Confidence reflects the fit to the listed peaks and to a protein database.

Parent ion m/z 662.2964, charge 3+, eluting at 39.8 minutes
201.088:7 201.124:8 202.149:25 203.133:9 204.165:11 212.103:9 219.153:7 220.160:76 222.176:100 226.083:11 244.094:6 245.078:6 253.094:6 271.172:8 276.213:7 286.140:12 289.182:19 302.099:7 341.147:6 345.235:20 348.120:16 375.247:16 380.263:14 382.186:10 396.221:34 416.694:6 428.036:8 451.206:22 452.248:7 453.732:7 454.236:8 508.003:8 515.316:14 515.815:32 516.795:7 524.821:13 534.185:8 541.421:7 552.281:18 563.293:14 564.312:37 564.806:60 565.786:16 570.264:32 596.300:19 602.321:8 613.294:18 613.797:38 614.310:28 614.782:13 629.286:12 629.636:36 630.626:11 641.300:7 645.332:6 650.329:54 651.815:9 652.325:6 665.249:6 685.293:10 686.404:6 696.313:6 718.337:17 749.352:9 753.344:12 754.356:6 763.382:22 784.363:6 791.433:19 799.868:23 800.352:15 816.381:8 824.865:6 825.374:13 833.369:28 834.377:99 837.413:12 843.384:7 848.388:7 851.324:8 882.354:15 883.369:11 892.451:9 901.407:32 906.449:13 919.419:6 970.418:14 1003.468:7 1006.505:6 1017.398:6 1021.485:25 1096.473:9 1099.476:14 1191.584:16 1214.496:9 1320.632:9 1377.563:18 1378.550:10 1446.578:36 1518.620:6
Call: SK(+4.03)S(+79.97)YDEGLDDYR(+6.02)EDAK(+4.03)
Estimated confidence: confident
Alternatives: none close
Modifications: a SILAC label on K2, phosphorylation on S3, a heavy SILAC label on R12 and a SILAC label on K16
Chemical formula: C73[13C]6H112[2H]8N21O36P
Error: +1.4 ppm
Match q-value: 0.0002
Ions assigned:
b2-H2O	202.15
b2-NH3	203.13
y2-H2O	204.17
b2	220.16
y2	222.18
int. DE	245.08
int. GLD	286.14
b3-H3PO4	289.18
int. DEG	302.10
y6(2+)	396.22
b4-H3PO4	452.25
y7(2+)	453.73
y7(2+)+i	454.24
int. DYR(+6.02)E	570.26
y10(2+)	596.30
parent-H3PO4(3+)	629.64
y11-H2O(2+)	651.82
b5	665.25
b6-H3PO4	696.31
y12(2+)	718.34
b7-H3PO4	753.34
y6	791.43
y13(2+)	799.87
b14-H3PO4(2+)	833.37
y14-H3PO4(2+)	834.38
b7	851.32
b14(2+)	882.35
y14(2+)	883.37
y7	906.45
y8-H2O	1003.47
y8	1021.49
b10-H3PO4	1096.47
y10	1191.58
y11	1320.63

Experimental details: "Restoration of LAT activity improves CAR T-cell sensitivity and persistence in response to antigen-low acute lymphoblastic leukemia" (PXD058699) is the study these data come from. organism=Homo sapiens. Protease used: trypsin. Instrument: Q Exactive HF-X, HCD.